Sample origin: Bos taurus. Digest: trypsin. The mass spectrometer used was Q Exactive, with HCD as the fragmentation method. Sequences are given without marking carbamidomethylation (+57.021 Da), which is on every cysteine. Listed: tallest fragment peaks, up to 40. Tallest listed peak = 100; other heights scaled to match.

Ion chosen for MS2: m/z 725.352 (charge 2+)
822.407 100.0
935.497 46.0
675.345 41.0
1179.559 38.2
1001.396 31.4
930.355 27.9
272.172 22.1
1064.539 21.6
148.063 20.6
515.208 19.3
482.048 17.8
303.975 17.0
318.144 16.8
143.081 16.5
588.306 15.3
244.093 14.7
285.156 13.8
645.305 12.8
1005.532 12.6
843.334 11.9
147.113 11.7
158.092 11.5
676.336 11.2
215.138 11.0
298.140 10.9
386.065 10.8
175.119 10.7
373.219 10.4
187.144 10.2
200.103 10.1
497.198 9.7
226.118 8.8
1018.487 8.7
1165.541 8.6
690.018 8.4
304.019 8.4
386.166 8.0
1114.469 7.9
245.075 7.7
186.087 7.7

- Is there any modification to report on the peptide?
  No reportable modification.

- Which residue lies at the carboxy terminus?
  That is arginine (R).

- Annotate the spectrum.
  y7 = 822.41, y8 = 935.50, y6 = 675.35, y10 = 1179.56, y2 = 272.17, y9 = 1064.54, b5 = 515.21, b2 = 143.08, y5 = 588.31, internal QD = 244.09, y11-H2O++ = 645.31, y1-NH3 = 158.09, y1 = 175.12, y3 = 373.22, internal AQ = 200.10, b5-H2O = 497.20, b4 = 386.17, internal DE = 245.08

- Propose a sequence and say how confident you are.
  AAQDEIFSNTTPR - very strong, 99%

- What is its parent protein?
  Nuclear pore complex protein (NUP107, E1BDU0), residues 36 to 48.

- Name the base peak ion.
  It is y7 at m/z 822.407: the last 7 residues (FSNTTPR), charge 1+.